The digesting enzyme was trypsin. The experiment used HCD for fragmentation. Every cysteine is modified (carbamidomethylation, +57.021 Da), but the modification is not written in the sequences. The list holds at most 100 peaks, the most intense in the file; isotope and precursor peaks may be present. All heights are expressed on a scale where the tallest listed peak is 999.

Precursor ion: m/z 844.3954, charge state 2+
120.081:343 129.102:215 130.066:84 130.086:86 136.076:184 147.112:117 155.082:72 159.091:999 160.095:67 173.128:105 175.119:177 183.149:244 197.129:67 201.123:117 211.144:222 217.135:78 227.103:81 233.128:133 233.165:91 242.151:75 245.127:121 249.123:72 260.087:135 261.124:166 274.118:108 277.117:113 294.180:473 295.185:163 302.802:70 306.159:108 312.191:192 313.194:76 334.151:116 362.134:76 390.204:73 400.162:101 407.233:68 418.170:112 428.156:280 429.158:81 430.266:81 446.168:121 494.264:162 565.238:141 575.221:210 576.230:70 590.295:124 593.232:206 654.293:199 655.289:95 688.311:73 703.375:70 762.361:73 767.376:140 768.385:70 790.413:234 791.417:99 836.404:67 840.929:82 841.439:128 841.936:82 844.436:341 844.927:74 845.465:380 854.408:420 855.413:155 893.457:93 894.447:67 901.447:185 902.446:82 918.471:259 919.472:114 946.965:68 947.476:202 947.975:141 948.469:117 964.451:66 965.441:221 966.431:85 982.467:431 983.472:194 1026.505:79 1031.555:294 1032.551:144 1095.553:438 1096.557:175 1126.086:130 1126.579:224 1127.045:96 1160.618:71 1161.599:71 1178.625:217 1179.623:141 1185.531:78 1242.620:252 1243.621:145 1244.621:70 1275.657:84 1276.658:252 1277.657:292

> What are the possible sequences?
DGSWFIQSLCSM(ox)LK
ID confidence: 99%

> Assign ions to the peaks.
Imm-W (159.091); y9 (1095.553); y8 (982.467); y7 (854.408); Imm-F (120.081); y9-CH4SO (1031.555); b4-H2O (428.156); y8-CH4SO (918.471); y10 (1242.620); y7-CH4SO (790.413); y8-NH3 (965.441); y10-CH4SO (1178.625); y1-H2O (129.102); b5-H2O (575.221); b5 (593.232); y5 (654.293); y8 isotope (983.472); y9 isotope (1096.557); y4 (494.264); y7 isotope (855.413); y10 isotope (1243.621); y9-CH4SO isotope (1032.551); y10-CH4SO isotope (1179.623); a5 (565.238); y6 (767.376); b3 (260.087); y5-CH4SO (590.295); b4 (446.168); y1 (147.112); y8-CH4SO isotope (919.472); a4 (418.170); y7-CH4SO isotope (791.417); y1-NH3 (130.086); b4-H2O isotope (429.158); y4-CH4SO (430.266); b6-H2O (688.311); y3-NH3 (390.204); b5-H2O isotope (576.230); y10 2nd isotope (1244.621); y6 isotope (768.385); y6-CH4SO (703.375); y3 (407.233); Imm-W isotope (160.095); y7-H2O (836.404); y8-H2O (964.451)

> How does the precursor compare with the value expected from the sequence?
Theoretical m/z 844.3946; mass error +1.0 ppm.